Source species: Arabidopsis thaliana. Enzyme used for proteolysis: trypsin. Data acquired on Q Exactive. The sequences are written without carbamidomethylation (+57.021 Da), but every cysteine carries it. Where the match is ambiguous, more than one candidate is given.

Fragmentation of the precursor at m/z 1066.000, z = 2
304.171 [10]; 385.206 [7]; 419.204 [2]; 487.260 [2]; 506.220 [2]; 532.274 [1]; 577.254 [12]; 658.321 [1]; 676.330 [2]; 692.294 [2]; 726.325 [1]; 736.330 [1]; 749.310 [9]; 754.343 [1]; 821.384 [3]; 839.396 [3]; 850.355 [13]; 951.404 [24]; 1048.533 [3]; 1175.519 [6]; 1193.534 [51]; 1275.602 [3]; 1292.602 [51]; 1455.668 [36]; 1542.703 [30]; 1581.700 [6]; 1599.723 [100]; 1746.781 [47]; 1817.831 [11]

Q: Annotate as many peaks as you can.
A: b4+ 385.206 | y4+ 506.220 | b5+ 532.274 | y5+ 577.254 | b7-H2O+ 658.321 | b7+ 676.330 | y6+ 692.294 | y7+ 749.310 | b8-H2O+ 821.384 | b8+ 839.396 | y8+ 850.355 | y9+ 951.404 | y11-H2O+ 1175.519 | y11+ 1193.534 | y12+ 1292.602 | y13+ 1455.668 | y14+ 1542.703 | y15-H2O+ 1581.700 | y15+ 1599.723 | y16+ 1746.781 | y17+ 1817.831

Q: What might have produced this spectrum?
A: ALEAFGSYVELTTGDASDER
Confidence: 99%
Other possibilities: none

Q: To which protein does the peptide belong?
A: NAD(P)-binding domain-containing protein (C24_LOCUS6187, A0A5S9WTS3), residues 175 to 194 (not unique: other genes encoding it, 5).

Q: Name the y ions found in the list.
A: y4, y5, y6, y7, y8, y9, y11, y12, y13, y14, y15, y16 and y17.